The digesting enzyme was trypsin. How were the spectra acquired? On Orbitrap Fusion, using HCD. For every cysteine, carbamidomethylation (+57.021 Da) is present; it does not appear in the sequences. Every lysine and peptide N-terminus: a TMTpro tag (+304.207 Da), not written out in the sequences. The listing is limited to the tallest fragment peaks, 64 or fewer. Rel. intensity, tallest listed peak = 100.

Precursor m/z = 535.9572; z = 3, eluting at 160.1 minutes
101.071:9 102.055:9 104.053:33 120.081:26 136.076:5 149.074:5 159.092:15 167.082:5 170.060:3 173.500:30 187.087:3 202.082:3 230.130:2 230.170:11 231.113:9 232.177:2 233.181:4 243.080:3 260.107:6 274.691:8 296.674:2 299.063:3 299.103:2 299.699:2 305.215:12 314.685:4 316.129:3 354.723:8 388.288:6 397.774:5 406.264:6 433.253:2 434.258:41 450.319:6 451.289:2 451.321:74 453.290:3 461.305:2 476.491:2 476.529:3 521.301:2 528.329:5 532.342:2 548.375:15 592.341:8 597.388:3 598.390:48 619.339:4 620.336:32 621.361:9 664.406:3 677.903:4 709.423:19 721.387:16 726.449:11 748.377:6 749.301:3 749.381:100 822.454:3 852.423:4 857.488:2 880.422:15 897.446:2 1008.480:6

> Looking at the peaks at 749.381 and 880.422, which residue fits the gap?
It works out to 131.041, which fits methionine (M) (residue mass 131.040).

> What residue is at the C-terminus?
Lysine (K).

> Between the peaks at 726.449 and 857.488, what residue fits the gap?
gap=131.039; residue=methionine (M); residue mass=131.040

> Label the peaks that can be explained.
{"451.32": "y1", "598.39": "y2", "299.70": "y2²⁺", "726.45": "y3", "857.49": "y4", "434.26": "b1", "620.34": "b2", "749.38": "b3", "880.42": "b4", "1008.48": "b5", "709.42": "y3-NH3", "406.26": "a1", "592.34": "a2", "721.39": "a3", "852.42": "a4", "260.11": "internal-MQ", "316.13": "internal-WE", "101.07": "imm Q", "102.06": "imm E", "104.05": "imm M", "120.08": "imm F", "159.09": "imm W", "305.22": "cleaved tag"}

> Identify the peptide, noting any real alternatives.
EWEMQFK
Confidence: high
Also possible: none

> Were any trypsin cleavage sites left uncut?
Missed cleavages: none.

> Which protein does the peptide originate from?
Membrane-associated progesterone receptor component 2 (Pgrmc2, Q80UU9), residues 179 to 185.

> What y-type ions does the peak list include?
y1, y2, y3 and y4.

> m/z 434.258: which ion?
The peak at m/z 434.258 is b1: the first residue (E), charge 1+.